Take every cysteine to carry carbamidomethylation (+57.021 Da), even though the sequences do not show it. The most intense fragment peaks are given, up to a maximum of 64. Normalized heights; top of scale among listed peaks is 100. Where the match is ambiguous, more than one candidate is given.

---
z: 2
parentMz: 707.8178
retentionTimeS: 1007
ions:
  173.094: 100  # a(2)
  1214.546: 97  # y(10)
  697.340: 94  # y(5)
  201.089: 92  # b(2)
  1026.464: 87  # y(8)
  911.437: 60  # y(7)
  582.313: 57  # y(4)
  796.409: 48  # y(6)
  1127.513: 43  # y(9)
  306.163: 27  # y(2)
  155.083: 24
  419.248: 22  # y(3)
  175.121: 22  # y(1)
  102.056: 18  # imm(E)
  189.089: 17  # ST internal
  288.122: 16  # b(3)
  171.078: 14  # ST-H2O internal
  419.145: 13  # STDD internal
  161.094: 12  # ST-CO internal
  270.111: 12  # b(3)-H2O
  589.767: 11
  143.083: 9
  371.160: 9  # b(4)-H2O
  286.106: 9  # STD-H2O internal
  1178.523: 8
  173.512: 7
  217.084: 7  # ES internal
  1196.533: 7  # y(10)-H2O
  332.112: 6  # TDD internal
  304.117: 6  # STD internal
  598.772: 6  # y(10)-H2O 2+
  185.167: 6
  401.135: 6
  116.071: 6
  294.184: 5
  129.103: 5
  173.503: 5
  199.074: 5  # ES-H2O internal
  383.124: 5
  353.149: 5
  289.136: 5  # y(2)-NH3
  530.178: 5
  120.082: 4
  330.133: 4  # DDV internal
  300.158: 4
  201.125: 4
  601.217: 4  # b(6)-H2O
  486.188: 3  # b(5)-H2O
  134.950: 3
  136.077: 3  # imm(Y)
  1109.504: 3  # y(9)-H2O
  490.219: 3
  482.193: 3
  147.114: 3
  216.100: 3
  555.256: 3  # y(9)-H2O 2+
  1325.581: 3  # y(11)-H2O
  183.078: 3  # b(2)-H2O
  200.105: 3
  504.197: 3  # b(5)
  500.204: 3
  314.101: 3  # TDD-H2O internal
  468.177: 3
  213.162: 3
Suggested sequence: AESTDDVDYIMR, probability 0.99
Mods: none
Formula: C58H91N15O24S
Calculated mass: 1413.6082 Da
Intensity explained: 87%
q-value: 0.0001
Source protein: Carbamoyl phosphate synthase arginine-specific large chain (CPA2, P03965)
Protein's organism: Saccharomyces cerevisiae
Measured neutral mass: 1413.621 Da
Order taken from the database: A1-E2

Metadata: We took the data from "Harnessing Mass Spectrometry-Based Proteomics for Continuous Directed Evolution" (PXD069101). Sample source (organism): Saccharomyces cerevisiae. Sample details: method: nano C18 LC, Orbitrap Fusion DDA, label-free. Proteolytic enzyme: trypsin. The fragmentation method was HCD.